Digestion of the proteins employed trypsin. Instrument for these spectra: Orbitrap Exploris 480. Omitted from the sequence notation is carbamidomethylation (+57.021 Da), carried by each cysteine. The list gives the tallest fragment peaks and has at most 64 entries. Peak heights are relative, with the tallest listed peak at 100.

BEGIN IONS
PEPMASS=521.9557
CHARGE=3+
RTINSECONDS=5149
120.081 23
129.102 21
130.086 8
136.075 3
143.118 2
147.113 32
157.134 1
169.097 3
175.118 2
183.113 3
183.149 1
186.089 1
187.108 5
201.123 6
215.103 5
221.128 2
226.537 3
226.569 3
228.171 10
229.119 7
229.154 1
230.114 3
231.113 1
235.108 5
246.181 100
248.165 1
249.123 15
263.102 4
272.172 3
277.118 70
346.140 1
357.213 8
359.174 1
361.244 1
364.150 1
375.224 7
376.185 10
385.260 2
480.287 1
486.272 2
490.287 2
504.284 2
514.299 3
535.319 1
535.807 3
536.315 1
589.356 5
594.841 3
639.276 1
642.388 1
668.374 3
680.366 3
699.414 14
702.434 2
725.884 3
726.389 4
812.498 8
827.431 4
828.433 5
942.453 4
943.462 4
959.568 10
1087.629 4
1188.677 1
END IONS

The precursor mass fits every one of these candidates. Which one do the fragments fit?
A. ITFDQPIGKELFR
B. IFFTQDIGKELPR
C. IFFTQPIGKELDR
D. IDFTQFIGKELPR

IDFTQFIGKELPR, listed as D. b and y ions matched in the spectrum: 6 for A, 8 for B, 2 for C and 16 for D.

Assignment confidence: confident, 99%
Peak assignments: immonium F at 120.08, y1 at 175.12, a2 at 201.12, b2 at 229.12, y2 at 272.17, DFT-H2O internal at 346.14, DFT internal at 364.15, b3 at 376.19, y3 at 385.26, y8^2 at 480.29, y4 at 514.30, y9-NH3^2 at 535.81, y10^2 at 594.84, y5 at 642.39, y11^2 at 668.37, y6 at 699.41, y12^2 at 725.88, y12^2+i at 726.39, y7 at 812.50, y8 at 959.57, y9 at 1087.63, y10 at 1188.68